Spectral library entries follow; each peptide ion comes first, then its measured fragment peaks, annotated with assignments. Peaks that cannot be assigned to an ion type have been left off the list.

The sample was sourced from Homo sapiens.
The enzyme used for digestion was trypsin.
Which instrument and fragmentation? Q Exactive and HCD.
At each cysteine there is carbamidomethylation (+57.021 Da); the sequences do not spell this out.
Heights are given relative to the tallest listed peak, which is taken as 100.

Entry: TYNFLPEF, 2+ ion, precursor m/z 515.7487
pic 120.080 / 100 F immonium
pic 166.086 / 59 y1
pic 227.102 / 42 internal-PE
pic 237.122 / 38 a2
pic 199.107 / 34 internal-PE-28
pic 379.160 / 30 b3
pic 265.117 / 22 b2
pic 392.180 / 21 y3
pic 86.097 / 20 L/I immonium
pic 234.123 / 19 internal-NF-28
pic 277.117 / 19 y2-18
pic 526.228 / 14 b4
pic 262.118 / 13 internal-NF
pic 278.113 / 12 internal-YN
pic 87.055 / 11 N immonium
pic 136.075 / 11 Y immonium
pic 498.233 / 10 a4
pic 374.170 / 7 y3-18
pic 183.148 / 7 internal-LP-28
pic 375.204 / 6 internal-NFL
pic 425.178 / 6 internal-YNF
pic 102.055 / 6 E immonium
pic 84.044 / 5 E-18 immonium
pic 211.143 / 4 internal-LP
Match probability: 98%

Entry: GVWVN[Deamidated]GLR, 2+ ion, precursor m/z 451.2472
pic 159.091 / 100 W immonium
pic 460.250 / 65 y4
pic 129.102 / 56 a2
pic 559.317 / 45 y5
pic 345.223 / 39 y3
pic 745.396 / 22 y6
pic 86.096 / 20 L/I immonium
pic 72.081 / 20 V immonium
pic 258.160 / 17 internal-VW-28
pic 175.118 / 15 y1
pic 364.688 / 14 y6-17^2
pic 157.097 / 11 b2
pic 443.223 / 10 y4-17
pic 343.174 / 5 b3
pic 158.092 / 3 y1-17
pic 286.154 / 3 internal-VW
pic 728.375 / 3 y6-17
pic 442.241 / 2 b4
pic 542.291 / 2 y5-17
pic 328.198 / 2 y3-17
Match probability: 99%

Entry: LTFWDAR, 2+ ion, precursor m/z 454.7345
pic 246.155 / 100 y2
pic 86.097 / 95 L/I immonium
pic 120.081 / 65 F immonium
pic 694.329 / 53 y5
pic 187.144 / 43 a2
pic 547.261 / 35 y4
pic 795.375 / 29 y6
pic 175.119 / 22 y1
pic 361.182 / 21 y3
pic 221.128 / 19 internal-TF-28
pic 215.139 / 15 b2
pic 159.091 / 13 W immonium
pic 197.128 / 12 b2-18
pic 306.160 / 7 internal-FW-28
pic 158.092 / 6 y1-17
pic 229.129 / 5 y2-17
pic 74.060 / 5 T immonium
pic 449.181 / 4 internal-FWD
pic 344.155 / 4 y3-17
pic 334.154 / 4 internal-FW
pic 249.123 / 3 internal-TF
pic 530.230 / 3 y4-17
Match probability: 99%